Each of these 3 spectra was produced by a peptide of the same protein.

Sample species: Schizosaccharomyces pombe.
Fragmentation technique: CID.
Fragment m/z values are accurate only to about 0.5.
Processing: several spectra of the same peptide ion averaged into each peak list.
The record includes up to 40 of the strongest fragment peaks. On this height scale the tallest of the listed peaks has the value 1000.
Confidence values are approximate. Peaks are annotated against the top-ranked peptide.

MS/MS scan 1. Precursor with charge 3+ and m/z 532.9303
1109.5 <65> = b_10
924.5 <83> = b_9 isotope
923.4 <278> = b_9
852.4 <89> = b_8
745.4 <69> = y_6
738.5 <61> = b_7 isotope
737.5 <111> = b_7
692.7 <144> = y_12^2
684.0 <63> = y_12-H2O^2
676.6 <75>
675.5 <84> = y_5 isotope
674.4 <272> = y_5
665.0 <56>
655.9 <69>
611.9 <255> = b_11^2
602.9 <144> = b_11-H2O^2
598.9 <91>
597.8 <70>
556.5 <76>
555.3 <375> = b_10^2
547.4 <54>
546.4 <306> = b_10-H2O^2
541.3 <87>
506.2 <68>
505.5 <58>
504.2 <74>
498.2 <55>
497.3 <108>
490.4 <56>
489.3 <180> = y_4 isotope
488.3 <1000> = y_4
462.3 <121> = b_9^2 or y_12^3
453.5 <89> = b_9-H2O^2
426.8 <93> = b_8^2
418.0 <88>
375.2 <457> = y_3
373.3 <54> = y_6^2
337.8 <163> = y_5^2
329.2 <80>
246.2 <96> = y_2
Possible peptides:
  IVEHSNGDAWLEAR (high, 99%)

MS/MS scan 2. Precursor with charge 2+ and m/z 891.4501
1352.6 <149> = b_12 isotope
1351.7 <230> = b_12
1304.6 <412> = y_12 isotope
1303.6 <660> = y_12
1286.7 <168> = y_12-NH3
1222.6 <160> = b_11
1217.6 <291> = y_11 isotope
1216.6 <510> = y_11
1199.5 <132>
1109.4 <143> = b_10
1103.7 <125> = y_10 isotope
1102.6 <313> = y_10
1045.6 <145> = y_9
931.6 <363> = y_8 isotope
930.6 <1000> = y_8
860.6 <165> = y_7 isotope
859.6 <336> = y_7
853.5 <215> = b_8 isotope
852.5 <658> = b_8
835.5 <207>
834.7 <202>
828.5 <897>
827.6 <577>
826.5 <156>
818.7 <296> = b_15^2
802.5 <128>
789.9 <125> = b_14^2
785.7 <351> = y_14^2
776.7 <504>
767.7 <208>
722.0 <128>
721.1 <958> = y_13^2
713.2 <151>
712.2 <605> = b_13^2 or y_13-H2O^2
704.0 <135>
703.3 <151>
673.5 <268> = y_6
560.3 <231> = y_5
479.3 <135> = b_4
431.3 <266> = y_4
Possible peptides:
  IVEHSNGDAWLEARGK (high, 99%)

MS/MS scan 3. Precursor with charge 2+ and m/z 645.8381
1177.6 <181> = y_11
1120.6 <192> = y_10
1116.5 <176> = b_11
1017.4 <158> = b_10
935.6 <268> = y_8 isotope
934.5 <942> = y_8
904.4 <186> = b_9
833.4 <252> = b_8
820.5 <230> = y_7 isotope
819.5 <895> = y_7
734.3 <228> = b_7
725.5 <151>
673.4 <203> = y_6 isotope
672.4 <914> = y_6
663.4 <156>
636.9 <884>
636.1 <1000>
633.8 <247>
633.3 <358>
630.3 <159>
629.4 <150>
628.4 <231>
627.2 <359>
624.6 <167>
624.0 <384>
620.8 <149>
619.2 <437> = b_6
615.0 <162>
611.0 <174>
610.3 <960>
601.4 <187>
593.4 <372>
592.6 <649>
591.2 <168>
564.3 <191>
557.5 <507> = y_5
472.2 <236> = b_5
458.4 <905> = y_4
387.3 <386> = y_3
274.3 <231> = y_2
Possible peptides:
  LGGEDFDVALVR (high, 99%)

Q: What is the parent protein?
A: Iron-sulfur cluster biogenesis chaperone, mitochondrial (ssc1, P22774).

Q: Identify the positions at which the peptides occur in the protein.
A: IVEHSNGDAWLEAR (141-154), IVEHSNGDAWLEARGK (141-156), LGGEDFDVALVR (270-281).

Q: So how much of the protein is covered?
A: Residues covered: 28; residues in the protein: 674; coverage: 4%.